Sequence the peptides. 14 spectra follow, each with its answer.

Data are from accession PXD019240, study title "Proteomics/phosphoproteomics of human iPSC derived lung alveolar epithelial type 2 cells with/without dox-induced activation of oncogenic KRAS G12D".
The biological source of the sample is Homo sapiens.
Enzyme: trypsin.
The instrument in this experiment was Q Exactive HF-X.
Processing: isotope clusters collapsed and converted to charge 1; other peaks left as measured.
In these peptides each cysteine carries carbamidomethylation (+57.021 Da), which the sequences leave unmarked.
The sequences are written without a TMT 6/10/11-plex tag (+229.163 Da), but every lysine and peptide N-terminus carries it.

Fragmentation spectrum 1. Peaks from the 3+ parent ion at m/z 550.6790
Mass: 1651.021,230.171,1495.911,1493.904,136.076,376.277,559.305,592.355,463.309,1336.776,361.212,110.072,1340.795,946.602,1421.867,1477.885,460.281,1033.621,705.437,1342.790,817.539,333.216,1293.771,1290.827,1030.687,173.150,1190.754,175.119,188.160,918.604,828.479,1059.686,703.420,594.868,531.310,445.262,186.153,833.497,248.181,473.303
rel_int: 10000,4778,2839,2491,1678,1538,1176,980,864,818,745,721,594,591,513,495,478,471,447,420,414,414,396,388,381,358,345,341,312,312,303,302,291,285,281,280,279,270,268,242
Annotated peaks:
230.171  intact tag
376.277  y1+
592.355  y3+
463.309  y2+
361.212  b1+
460.281  b2+
705.437  y4+
817.539  b3+
333.216  a1+
1190.754  y6+
833.497  y5+
473.303  b4++
Peptide candidates:
- MVKQIESK, almost certain
Bonds covered: 7 of 7 | Order not shown by the fragments: none

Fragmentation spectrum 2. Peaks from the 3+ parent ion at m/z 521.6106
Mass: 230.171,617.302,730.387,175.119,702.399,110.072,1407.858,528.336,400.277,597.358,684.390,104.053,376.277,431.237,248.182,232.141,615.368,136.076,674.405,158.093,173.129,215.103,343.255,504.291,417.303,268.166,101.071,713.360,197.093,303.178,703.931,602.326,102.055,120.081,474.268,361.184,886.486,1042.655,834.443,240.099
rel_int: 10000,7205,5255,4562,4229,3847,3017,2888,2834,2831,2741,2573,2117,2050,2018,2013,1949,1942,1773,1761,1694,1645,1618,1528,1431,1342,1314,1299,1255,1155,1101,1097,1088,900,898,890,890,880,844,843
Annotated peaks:
230.171  intact tag
617.302  y6+
730.387  y7+
175.119  y1+
702.399  b5+
528.336  b3+
400.277  b2+
597.358  b4-H2O+
684.390  b5-H2O+
104.053  M immonium
431.237  y4+
615.368  b4+
674.405  a5+
158.093  y1-NH3+
343.255  b1+
101.071  Q immonium
713.360  y7-NH3+
303.178  y3+
102.055  E immonium
Peptide candidates:
- LGQSSMLGEQGAR, almost certain
Bonds covered: 10 of 12 | Order not shown by the fragments: G8-E9, G11-A12

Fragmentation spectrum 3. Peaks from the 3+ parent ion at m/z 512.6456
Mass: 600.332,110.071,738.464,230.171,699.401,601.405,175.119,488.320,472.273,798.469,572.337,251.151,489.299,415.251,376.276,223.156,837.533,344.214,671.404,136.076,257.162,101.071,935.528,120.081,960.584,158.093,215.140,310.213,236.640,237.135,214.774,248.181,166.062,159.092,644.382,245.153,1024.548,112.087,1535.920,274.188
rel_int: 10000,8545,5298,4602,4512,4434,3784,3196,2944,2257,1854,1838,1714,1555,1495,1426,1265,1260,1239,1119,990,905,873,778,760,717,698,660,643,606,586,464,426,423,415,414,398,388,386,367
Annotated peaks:
600.332  b4+
110.071  H immonium
738.464  y6+
230.171  intact tag
699.401  b5+
601.405  y5+
175.119  y1+
488.320  y4+
472.273  b3+
798.469  b6+
572.337  a4+
251.151  internal HL
415.251  b2+
223.156  internal HL-CO
837.533  y7+
344.214  b1+
671.404  a5+
257.162  y2-NH3+
101.071  Q immonium
935.528  b7+
158.093  y1-NH3+
215.140  internal LT
237.135  internal VH
112.087  R-NH3 immonium
1535.920  parent+
274.188  y2+
Peptide candidates:
- NAGQVVHLTLVR, almost certain
Bonds covered: 10 of 11 | Order not shown by the fragments: T9-L10

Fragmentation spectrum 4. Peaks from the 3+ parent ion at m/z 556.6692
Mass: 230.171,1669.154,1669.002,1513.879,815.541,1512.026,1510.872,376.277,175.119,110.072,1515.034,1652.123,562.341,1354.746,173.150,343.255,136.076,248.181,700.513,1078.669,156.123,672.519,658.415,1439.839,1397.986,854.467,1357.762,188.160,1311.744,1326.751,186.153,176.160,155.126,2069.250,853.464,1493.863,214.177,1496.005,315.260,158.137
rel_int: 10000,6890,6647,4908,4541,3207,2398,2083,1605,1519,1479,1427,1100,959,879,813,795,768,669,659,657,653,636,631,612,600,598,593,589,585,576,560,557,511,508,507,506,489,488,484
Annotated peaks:
230.171  intact tag
815.541  b3+
376.277  y1+
562.341  y3+
343.255  b1+
136.076  Y immonium
700.513  b2+
672.519  a2+
853.464  y6+
315.260  a1+
Peptide candidates:
- LKDAGYGEK, almost certain
Bonds covered: 5 of 8 | Order not shown by the fragments: A4-Y6, G7-E8

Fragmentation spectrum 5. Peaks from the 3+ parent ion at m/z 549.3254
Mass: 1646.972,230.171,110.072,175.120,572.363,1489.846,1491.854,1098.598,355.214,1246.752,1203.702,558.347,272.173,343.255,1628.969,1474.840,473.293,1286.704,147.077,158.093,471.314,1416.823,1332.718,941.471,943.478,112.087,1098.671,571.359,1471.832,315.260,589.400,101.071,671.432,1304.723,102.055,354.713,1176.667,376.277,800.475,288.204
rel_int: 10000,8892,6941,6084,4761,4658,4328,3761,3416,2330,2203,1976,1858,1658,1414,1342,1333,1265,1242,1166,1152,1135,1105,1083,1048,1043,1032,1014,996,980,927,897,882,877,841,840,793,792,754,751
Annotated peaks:
230.171  intact tag
175.120  y1+
558.347  b3+
343.255  b1+
1286.704  y9-NH3+
158.093  y1-NH3+
471.314  b2+
112.087  R-NH3 immonium
315.260  a1+
589.400  y3+
101.071  Q immonium
671.432  b4+
102.055  E immonium
800.475  b5+
Peptide candidates:
- LQSLEQEKGR, almost certain
Bonds covered: 7 of 9 | Order not shown by the fragments: Q6-E7, K8-G9

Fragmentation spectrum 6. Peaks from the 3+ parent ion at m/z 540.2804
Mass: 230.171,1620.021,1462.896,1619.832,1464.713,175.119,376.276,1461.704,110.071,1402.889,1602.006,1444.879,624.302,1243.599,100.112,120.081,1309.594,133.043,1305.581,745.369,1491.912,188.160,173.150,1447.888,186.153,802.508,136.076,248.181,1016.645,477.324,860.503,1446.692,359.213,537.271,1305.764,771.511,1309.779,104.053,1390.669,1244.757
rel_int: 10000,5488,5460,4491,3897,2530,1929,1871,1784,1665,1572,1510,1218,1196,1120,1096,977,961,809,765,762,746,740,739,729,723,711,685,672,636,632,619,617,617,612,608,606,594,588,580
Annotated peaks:
230.171  intact tag
175.119  y1+
624.302  b3+
120.081  F immonium
133.043  C(cam) immonium
537.271  b2+
104.053  M immonium
Peptide candidates:
- FCSMTCAKR, highly likely
Bonds covered: 3 of 8 | Order not shown by the fragments: F1-C2, M4-K8

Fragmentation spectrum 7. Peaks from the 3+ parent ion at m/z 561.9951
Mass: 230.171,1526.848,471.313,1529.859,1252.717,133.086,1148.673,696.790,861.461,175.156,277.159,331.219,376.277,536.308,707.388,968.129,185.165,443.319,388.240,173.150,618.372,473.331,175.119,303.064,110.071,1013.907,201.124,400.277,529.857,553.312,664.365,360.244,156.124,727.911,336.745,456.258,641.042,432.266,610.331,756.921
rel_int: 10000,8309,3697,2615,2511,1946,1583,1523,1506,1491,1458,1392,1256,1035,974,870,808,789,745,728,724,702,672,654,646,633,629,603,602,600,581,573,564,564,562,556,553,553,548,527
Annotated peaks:
230.171  intact tag
1252.717  y6+
1148.673  b6+
331.219  b1+
376.277  y1+
536.308  y2+
432.266  b2+
Peptide candidates:
- TTPFKDCK, highly likely
Bonds covered: 4 of 7 | Order not shown by the fragments: P3-D6

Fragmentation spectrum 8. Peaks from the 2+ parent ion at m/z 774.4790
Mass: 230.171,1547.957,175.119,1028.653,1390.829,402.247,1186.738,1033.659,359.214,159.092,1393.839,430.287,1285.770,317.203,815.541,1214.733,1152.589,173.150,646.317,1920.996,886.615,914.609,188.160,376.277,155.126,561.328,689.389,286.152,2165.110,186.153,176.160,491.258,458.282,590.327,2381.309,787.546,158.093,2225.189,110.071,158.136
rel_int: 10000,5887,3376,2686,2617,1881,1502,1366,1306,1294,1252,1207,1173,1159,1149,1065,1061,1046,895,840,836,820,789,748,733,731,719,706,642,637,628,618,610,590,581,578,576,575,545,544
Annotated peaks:
230.171  intact tag
1547.957  parent+
1033.659  y4+
159.092  W immonium
376.277  y1+
Peptide candidates:
- IGDKNWK, highly likely
Bonds covered: 2 of 6 | Order not shown by the fragments: I1-D3, K4-W6

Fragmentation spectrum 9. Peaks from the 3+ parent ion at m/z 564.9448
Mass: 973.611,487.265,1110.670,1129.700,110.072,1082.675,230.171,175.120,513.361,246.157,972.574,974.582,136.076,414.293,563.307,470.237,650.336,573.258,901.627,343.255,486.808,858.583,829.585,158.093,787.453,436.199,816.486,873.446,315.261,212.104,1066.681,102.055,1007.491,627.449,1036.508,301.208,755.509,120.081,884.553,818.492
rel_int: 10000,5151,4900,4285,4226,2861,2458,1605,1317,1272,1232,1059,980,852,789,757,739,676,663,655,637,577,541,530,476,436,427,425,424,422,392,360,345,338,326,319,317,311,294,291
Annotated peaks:
110.072  H immonium
230.171  intact tag
175.120  y1+
563.307  b3+
650.336  b4+
573.258  y4+
158.093  y1-NH3+
436.199  y3+
102.055  E immonium
1007.491  b7+
120.081  F immonium
Peptide candidates:
- FGESIEDLHTCR, almost certain
Bonds covered: 6 of 11 | Order not shown by the fragments: F1-E3, I5-D7, T10-C11

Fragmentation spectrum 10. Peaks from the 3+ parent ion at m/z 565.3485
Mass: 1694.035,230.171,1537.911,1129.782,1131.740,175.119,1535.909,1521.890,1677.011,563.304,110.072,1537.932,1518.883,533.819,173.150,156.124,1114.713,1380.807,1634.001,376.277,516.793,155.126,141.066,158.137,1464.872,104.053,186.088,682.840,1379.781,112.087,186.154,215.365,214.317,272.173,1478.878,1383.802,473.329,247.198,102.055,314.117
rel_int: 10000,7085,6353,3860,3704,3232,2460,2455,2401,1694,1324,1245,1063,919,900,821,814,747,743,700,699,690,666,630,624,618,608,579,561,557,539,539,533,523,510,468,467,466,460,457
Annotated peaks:
1694.035  parent+
230.171  intact tag
1131.740  y6+
175.119  y1+
563.304  b3+
1114.713  y6-NH3+
112.087  R-NH3 immonium
Peptide candidates:
- FADGGQKKR, highly likely
Bonds covered: 2 of 8 | Order not shown by the fragments: F1-D3, G4-K8

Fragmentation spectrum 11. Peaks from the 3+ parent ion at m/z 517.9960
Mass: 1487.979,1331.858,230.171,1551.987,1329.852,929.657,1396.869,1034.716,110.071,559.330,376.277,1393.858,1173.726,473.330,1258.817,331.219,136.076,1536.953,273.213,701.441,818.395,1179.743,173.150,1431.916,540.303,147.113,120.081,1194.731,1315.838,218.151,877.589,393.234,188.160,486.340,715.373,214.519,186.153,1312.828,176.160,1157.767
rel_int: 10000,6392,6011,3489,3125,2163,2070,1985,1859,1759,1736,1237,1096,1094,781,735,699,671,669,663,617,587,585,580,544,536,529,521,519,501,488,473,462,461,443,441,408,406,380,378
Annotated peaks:
230.171  intact tag
929.657  y4-CH4SO+
559.330  b3+
376.277  y1+
331.219  b1+
1157.767  y6-CH4SO+
Peptide candidates:
- TLDM(+15.99)IKK, highly likely
Bonds covered: 3 of 6 | Order not shown by the fragments: L2-D3, M4-K6

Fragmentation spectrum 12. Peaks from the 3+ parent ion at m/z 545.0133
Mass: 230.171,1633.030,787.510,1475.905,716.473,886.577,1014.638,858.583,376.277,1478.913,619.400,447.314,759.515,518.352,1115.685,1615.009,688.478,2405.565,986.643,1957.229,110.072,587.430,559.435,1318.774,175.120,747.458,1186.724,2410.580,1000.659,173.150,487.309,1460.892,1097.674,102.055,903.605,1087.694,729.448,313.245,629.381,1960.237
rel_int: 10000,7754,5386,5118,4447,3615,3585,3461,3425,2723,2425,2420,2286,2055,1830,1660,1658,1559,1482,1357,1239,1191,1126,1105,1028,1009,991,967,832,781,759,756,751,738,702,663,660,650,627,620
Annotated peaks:
230.171  intact tag
1633.030  parent+
787.510  b3+
716.473  b2+
886.577  b4+
1014.638  b5+
858.583  a4+
376.277  y1+
619.400  y4+
447.314  y2+
759.515  a3+
518.352  y3+
1115.685  b6+
688.478  a2+
986.643  a5+
587.430  b1+
559.435  a1+
747.458  y5+
1186.724  b7+
1097.674  b6-H2O+
102.055  E immonium
1087.694  a6+
729.448  y5-H2O+
629.381  b8++
Peptide candidates:
- KEAVQTAAK, almost certain
Bonds covered: 8 of 8 | Order not shown by the fragments: none

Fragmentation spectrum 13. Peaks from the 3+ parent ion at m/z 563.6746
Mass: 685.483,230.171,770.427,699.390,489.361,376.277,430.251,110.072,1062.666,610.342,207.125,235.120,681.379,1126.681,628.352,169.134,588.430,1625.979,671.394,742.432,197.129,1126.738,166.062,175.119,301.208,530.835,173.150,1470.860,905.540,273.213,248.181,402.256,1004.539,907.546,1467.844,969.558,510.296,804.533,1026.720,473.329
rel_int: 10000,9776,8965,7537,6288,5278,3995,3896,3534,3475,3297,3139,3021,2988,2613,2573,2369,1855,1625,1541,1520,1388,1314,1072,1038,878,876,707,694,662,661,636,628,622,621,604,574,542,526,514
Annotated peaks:
685.483  y4+
230.171  intact tag
770.427  b6+
699.390  b5+
489.361  y2+
376.277  y1+
430.251  b2+
110.072  H immonium
610.342  b4-H2O+
207.125  internal PH-CO
235.120  internal PH
681.379  b5-H2O+
628.352  b4+
169.134  internal PV-CO
588.430  y3+
671.394  a5+
742.432  a6+
197.129  internal PV
301.208  b1+
273.213  a1+
402.256  a2+
1004.539  b8+
Peptide candidates:
- AEPTAAPHPVLK, almost certain
Bonds covered: 9 of 11 | Order not shown by the fragments: P3-T4, P7-H8

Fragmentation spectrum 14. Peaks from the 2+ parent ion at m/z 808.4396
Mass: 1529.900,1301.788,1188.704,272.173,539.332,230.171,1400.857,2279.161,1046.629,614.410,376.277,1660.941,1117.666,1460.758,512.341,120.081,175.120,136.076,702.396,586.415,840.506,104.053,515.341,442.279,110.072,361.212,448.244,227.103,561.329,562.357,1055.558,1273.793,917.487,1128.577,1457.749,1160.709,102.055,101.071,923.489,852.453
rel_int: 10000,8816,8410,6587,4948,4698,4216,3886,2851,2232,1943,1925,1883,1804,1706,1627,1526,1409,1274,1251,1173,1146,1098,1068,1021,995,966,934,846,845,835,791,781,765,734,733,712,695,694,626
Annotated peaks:
230.171  intact tag
376.277  y1+
136.076  Y immonium
104.053  M immonium
361.212  b1+
448.244  b2+
561.329  b3+
562.357  y2+
1055.558  y6+
101.071  Q immonium
923.489  b6+
852.453  b5+
Peptide candidates:
- MSIYQAMWK, highly likely
Bonds covered: 7 of 8 | Order not shown by the fragments: Y4-Q5